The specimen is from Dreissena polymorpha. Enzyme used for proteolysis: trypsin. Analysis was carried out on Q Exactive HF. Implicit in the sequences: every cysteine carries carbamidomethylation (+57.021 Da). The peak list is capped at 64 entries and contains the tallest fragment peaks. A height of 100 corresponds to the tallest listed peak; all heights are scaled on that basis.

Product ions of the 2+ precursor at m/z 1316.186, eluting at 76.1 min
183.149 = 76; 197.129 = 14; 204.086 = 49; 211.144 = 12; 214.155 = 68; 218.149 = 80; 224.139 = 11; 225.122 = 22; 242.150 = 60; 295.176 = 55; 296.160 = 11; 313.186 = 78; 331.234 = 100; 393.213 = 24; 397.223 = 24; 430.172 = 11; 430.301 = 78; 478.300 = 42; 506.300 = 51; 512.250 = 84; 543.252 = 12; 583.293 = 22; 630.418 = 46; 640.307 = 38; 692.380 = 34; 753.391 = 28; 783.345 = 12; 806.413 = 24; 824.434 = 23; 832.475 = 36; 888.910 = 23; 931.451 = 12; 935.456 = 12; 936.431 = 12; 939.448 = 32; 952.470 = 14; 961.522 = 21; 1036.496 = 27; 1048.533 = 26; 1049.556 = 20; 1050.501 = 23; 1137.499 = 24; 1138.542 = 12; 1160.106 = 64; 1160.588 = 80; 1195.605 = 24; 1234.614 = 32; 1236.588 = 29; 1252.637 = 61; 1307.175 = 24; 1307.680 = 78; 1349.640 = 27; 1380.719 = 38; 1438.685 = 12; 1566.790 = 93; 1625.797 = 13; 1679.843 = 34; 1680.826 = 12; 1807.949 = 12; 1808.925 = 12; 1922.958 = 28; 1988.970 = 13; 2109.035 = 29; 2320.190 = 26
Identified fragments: 183.149 internal PI-CO; 211.144 internal PI; 214.155 a2; 218.149 y2; 224.139 b2-H2O; 225.122 b2-NH3; 242.150 b2; 295.176 b3-H2O; 296.160 b3-NH3; 313.186 b3; 331.234 y3; 393.213 b4-NH3; 397.223 internal PIW; 430.172 internal WDQ; 430.301 y4; 506.300 b5-NH3; 512.250 internal PIWD; 543.252 internal IWDQ; 630.418 y6; 640.307 internal PIWDQ; 692.380 b6-NH3; 753.391 internal PIWDQL; 806.413 b7-H2O; 824.434 b7; 832.475 y8; 935.456 b8-NH3; 952.470 b8; 961.522 y9; 1036.496 b18-NH3^2; 1048.533 b9-NH3; 1160.106 y20^2; 1195.605 y21^2; 1234.614 b11-NH3; 1252.637 y11; 1307.175 prec-H2O^2; 1307.680 prec-NH3^2; 1380.719 y12; 1566.790 y14; 1807.949 y16; 1922.958 y17; 2109.035 y18
Candidates, best first:
- QIAPIWDQLGEKYQESDSIVIAK | 0.99
Elemental formula: C119H187N29O38 | Theoretical neutral mass: 2630.3592 Da | Explained intensity: 75% | From protein: Protein disulfide-isomerase (DPMN_032325, A0A9D4M3R1) | Precursor neutral mass: 2630.357 Da